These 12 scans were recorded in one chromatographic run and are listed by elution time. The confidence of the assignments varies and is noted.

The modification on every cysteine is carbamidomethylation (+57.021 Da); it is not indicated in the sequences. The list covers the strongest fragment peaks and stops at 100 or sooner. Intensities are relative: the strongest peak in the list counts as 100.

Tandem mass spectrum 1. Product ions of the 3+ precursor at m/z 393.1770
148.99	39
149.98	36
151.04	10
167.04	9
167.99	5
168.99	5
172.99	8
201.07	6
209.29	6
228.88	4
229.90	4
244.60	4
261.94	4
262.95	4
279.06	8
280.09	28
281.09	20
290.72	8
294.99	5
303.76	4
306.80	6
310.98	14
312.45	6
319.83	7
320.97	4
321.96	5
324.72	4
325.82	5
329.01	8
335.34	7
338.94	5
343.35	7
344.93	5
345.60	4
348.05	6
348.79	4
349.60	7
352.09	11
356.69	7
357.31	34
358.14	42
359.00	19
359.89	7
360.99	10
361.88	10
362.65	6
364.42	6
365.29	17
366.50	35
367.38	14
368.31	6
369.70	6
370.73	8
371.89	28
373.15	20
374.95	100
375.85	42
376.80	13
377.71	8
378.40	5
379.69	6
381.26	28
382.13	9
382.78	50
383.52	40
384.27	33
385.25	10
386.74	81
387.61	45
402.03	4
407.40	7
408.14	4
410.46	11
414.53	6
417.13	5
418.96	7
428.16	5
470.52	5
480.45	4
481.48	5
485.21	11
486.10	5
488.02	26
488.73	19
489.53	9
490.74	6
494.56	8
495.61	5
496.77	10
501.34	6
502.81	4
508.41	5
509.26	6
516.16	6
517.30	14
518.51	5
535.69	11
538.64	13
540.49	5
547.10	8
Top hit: unidentified

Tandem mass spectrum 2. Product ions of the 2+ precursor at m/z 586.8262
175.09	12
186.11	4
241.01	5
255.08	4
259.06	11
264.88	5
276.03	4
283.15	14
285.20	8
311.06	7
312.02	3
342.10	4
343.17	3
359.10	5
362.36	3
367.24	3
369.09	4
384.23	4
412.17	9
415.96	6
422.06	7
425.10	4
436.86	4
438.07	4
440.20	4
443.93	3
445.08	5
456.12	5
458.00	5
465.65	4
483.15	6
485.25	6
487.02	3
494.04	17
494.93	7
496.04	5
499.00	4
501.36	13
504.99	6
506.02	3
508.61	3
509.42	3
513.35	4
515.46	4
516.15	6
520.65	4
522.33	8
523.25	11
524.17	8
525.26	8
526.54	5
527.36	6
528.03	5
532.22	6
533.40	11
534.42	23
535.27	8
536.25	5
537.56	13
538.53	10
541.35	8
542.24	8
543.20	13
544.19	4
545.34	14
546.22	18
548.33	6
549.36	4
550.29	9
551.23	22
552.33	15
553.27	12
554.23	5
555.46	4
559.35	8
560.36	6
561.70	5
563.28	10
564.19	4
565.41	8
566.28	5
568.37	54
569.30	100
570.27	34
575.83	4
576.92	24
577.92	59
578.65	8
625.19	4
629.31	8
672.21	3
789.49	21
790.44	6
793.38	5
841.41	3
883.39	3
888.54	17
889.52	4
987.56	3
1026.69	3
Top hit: GQVVCKPGTVK (0.70); else other (0.30)
Annotated peaks: b2 186.11, b3 285.20, b4-NH3 367.24, b4 384.23, y5 501.36, b5-NH3 527.36, p-H2O++ 577.92, y7 789.49, y7 iso1 790.44, y8 888.54, y8 iso1 889.52, y9 987.56, b10 1026.69

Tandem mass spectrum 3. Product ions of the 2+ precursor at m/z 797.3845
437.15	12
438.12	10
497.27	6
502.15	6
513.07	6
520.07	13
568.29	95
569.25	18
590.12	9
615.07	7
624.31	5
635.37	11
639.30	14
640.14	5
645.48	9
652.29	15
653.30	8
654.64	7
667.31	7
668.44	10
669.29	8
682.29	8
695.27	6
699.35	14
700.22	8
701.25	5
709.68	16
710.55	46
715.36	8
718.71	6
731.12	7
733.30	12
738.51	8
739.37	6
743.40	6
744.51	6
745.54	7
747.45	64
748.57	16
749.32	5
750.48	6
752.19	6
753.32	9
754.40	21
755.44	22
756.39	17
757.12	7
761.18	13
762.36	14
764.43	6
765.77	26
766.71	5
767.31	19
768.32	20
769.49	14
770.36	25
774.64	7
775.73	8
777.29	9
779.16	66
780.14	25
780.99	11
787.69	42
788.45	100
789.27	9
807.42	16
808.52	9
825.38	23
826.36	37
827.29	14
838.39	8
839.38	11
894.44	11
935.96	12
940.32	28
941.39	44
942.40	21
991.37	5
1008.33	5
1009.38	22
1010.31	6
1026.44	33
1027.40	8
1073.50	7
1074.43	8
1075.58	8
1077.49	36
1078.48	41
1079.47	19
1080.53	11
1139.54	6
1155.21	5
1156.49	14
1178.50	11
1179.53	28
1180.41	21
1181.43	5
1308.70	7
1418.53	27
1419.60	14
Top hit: QQADAADSPAAPPQAR (0.99)
Chemical formula: C65H104N22O25
Theoretical neutral mass: 1592.7543 Da
Intensity explained: 26%
Backbone bonds with an ion: 5 of 15
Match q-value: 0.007
Annotated peaks: b5-NH3 497.27, y5 568.29, y5 iso1 569.25, y6 639.30, y6 iso1 640.14, b7-H2O 682.29, y7 710.55, b8-NH3 770.36, p-H2O++ 788.45, y8 807.42, y8 iso1 808.52, y9 894.44, y10-H2O 991.37, b11-H2O 1008.33, y10 or b11-NH3 1009.38, b11 1026.44, b11 iso1 1027.40

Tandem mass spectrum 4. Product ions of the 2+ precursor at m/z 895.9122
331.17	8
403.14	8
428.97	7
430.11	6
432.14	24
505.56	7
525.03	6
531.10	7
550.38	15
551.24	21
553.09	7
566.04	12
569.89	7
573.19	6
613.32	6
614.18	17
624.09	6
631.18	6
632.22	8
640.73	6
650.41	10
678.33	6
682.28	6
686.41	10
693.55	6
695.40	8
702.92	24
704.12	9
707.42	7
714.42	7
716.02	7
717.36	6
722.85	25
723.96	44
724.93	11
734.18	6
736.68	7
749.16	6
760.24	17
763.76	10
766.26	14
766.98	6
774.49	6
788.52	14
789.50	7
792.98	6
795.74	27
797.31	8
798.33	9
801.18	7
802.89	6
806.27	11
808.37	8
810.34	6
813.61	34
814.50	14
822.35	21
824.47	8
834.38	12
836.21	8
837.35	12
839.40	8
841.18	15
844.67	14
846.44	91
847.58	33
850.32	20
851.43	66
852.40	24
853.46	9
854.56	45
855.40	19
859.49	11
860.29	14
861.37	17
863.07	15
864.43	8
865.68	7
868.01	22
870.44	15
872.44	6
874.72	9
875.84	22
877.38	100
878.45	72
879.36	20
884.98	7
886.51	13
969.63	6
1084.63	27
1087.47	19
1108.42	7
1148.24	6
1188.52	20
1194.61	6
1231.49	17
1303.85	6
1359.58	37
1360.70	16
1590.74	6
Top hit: VTADTDTHQDFQPTSK (0.99)
Chemical formula: C75H115N21O30
Theoretical neutral mass: 1789.8119 Da
Intensity explained: 23%
Backbone bonds with an ion: 11 of 15
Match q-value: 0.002
Annotated peaks: y4 432.14, b7-H2O 686.41, y12++ 702.92, y6 707.42, y13++ 760.24, y14++ 795.74, y7 822.35, b8 841.18, y15++ 846.44, y9 1087.47, y10 1188.52, b11 1231.49, b12 1359.58, b12 iso1 1360.70, y14 1590.74

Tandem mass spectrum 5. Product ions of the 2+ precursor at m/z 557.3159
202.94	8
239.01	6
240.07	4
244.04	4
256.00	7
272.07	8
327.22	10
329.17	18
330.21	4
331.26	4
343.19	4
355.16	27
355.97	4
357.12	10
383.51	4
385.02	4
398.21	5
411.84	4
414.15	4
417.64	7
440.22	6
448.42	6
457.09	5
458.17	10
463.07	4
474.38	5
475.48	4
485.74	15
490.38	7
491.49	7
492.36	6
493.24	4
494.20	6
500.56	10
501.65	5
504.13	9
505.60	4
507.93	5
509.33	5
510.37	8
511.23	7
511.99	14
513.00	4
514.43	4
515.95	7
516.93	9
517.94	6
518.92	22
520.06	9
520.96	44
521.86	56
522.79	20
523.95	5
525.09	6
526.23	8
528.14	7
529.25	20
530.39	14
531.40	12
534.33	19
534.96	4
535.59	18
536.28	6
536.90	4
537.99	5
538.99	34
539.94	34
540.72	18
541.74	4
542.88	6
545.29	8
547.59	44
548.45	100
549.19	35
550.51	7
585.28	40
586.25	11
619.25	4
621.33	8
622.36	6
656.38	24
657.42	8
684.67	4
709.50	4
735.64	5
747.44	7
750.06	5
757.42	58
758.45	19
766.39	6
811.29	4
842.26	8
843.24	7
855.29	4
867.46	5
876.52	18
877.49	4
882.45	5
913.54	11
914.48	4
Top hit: LSGVTAPGQGVK (0.65); else other (0.35)
Annotated peaks: b4 357.12, b5-H2O 440.22, b5 458.17, b6 529.25, p-H2O++ 548.45, p-NH3++ 549.19, y6 585.28, y6 iso1 586.25, y7 656.38, y7 iso1 657.42, y8 757.42, y8 iso1 758.45, b9 811.29, y10 913.54, y10 iso1 914.48

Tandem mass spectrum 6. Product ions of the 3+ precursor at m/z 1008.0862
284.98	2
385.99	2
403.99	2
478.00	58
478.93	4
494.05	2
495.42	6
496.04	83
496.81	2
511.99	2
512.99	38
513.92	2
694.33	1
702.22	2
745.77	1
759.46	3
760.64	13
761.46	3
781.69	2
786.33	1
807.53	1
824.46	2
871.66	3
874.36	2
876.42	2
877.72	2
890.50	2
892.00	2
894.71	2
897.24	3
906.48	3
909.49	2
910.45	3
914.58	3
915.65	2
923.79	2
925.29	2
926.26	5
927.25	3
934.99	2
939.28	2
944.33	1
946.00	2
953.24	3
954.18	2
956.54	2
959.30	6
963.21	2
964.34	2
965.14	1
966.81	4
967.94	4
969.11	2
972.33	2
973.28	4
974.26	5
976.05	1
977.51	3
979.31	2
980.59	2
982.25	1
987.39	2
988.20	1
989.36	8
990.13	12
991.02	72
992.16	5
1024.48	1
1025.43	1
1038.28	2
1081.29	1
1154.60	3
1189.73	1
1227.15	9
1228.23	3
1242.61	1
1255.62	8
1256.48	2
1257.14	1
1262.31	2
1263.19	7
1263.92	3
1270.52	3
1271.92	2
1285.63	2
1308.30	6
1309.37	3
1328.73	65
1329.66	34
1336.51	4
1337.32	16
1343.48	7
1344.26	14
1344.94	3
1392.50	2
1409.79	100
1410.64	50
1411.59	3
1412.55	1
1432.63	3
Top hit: unknown

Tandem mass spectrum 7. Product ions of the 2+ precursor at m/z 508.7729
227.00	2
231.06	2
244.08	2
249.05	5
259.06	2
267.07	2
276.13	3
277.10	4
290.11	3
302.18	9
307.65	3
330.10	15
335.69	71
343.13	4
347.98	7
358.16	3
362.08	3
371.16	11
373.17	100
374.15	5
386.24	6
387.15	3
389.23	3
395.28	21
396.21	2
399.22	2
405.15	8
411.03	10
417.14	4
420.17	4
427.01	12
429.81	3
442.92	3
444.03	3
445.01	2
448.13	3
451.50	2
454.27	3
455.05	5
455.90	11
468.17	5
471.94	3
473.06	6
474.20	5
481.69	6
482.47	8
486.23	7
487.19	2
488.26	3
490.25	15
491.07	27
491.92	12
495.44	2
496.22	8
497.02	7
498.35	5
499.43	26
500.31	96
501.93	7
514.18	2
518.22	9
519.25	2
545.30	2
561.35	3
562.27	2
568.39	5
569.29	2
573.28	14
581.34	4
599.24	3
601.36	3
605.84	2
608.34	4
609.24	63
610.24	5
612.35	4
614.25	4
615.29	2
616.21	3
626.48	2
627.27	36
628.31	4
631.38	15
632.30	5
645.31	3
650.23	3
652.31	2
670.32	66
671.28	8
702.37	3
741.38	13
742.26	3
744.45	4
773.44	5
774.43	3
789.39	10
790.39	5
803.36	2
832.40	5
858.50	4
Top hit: SANILLDDR (0.35); else other (0.65)
Annotated peaks: y2 290.11, y6++ 373.17, b4 386.24, y3 405.15, b5 499.43, y4 518.22, y4 iso1 519.25, b6 612.35, y5 631.38, y5 iso1 632.30, y6 744.45, y7 858.50

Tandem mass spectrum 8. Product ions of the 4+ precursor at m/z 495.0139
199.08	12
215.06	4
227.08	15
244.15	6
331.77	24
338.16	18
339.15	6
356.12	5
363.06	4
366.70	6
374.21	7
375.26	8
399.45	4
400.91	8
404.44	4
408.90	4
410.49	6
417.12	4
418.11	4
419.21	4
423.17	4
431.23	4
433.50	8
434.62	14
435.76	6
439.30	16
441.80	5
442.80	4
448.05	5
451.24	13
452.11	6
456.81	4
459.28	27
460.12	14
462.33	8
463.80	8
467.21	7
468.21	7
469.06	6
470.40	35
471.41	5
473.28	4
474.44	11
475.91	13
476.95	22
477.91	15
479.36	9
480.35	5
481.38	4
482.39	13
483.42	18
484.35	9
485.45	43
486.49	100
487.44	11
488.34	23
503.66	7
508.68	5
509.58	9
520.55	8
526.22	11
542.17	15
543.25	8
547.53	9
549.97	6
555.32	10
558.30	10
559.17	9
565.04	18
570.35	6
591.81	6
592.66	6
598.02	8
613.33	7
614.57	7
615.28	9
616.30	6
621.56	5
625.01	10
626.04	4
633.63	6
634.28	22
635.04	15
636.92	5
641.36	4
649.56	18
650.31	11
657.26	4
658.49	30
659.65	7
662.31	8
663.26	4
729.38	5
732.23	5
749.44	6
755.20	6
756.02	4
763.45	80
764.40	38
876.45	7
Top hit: WVDEHLVHVLSPNIYR (0.90)
Chemical formula: C92H137N25O24
Theoretical neutral mass: 1976.0268 Da
Intensity explained: 14%
Backbone bonds with an ion: 6 of 15
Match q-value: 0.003
Annotated peaks: y5++ 331.77, y2 338.16, y3 451.24, y12+++ 483.42, b9++ 558.30, b10++ 615.28, b11-H2O++ 649.56, b11++ 658.49, y5 662.31, y5 iso1 663.26, y6 749.44

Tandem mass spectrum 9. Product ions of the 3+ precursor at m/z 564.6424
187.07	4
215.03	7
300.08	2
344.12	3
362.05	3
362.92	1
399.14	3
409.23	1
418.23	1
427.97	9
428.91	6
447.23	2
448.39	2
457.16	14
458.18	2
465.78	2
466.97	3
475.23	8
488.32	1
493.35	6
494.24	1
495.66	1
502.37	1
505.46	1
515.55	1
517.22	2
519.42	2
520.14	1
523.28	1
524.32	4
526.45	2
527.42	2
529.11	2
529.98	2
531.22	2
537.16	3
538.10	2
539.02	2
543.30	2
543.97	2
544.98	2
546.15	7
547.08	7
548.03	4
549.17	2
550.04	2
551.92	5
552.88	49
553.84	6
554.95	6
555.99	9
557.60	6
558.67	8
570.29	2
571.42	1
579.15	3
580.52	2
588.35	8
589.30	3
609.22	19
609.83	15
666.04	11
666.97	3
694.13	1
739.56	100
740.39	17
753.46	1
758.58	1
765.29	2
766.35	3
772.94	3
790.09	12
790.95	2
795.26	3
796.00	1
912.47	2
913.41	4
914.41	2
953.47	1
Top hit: ITFLIGPDVSAHFFK (0.95)
Chemical formula: C83H122N18O20
Theoretical neutral mass: 1690.9083 Da
Intensity explained: 55%
Backbone bonds with an ion: 6 of 14
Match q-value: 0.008
Annotated peaks: a2 187.07, b2 215.03, b3 362.05, b4-H2O 457.16, b4-H2O iso1 458.18, b4 475.23, y9++ 524.32, y10++ 552.88, p-H2O+++ 558.67, b5 588.35, b5 iso1 589.30, y11++ 609.22, y12++ 666.04, y13++ 739.56, y14++ 790.09

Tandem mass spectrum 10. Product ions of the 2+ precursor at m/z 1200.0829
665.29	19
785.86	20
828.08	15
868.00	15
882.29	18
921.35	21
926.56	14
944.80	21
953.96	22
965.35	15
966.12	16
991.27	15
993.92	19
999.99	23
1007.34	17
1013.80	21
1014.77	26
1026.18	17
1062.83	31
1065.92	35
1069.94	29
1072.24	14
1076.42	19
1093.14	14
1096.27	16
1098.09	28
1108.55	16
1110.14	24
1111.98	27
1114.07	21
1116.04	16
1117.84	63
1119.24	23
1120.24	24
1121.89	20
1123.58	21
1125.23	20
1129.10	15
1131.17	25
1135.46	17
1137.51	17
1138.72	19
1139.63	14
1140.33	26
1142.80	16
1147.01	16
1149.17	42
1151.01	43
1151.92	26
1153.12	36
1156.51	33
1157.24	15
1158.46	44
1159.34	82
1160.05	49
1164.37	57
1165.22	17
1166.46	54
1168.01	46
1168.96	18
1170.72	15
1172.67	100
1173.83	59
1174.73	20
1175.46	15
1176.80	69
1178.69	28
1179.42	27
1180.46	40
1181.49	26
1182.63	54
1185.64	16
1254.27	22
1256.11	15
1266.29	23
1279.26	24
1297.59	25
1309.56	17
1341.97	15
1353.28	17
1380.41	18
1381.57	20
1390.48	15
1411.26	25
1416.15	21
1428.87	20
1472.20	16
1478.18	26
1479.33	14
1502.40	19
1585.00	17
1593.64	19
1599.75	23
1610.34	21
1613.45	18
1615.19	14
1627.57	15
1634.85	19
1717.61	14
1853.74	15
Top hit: unknown

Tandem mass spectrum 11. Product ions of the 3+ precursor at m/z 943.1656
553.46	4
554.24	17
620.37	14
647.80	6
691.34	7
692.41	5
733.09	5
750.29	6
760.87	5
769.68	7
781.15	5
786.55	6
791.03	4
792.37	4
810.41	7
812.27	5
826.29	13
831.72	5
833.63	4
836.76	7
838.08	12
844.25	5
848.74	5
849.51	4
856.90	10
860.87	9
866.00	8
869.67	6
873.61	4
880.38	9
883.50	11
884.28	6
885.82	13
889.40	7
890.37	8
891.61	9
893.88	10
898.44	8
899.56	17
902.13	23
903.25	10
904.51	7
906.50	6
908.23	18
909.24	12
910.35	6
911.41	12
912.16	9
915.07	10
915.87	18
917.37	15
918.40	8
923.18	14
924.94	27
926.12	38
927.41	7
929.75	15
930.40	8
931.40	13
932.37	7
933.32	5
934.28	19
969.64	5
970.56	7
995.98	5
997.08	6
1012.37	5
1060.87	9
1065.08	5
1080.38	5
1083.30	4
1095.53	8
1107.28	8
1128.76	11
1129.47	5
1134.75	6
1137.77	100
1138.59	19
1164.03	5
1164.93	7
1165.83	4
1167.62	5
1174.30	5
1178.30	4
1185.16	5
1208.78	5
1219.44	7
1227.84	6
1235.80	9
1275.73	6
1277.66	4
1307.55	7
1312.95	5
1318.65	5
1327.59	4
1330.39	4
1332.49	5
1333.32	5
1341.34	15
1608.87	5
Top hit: LLDLVPVSGNTVVDIGQDEATACSLLK (0.90)
Chemical formula: C122H207N31O43S
Theoretical neutral mass: 2826.4685 Da
Intensity explained: 22%
Backbone bonds with an ion: 10 of 26
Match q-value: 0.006
Annotated peaks: b5 or y10++ 554.24, y5 620.37, y6 691.34, y14++ 760.87, y7 792.37, y15++ 810.41, b17++ 860.87, y19++ 995.98, y22-H2O++ 1128.76, y22++ 1137.77, b12 1208.78, y11 1235.80, b26++ 1341.34

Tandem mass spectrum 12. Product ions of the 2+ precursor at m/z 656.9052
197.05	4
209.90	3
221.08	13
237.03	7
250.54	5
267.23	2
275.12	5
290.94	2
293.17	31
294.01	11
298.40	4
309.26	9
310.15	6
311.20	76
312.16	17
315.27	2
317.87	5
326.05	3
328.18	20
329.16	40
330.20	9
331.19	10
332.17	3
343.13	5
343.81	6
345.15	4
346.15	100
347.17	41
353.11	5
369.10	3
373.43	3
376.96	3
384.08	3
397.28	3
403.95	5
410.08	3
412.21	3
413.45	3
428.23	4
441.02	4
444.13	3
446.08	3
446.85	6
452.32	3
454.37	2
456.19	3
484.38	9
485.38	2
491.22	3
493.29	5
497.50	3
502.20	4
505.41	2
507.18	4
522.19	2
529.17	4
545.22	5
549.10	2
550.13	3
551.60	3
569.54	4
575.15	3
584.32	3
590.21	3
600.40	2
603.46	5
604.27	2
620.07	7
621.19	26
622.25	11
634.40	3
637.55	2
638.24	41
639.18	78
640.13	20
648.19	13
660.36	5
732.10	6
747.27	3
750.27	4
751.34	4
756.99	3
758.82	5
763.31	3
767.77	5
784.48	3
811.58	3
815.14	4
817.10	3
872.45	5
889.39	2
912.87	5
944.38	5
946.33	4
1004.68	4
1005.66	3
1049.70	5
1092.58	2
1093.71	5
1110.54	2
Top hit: no peptide assigned

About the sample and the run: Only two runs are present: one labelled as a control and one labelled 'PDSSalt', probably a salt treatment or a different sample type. Peptides were generated by digestion with trypsin. These are CID spectra. The fragment scans are low resolution (about ±0.5 m/z).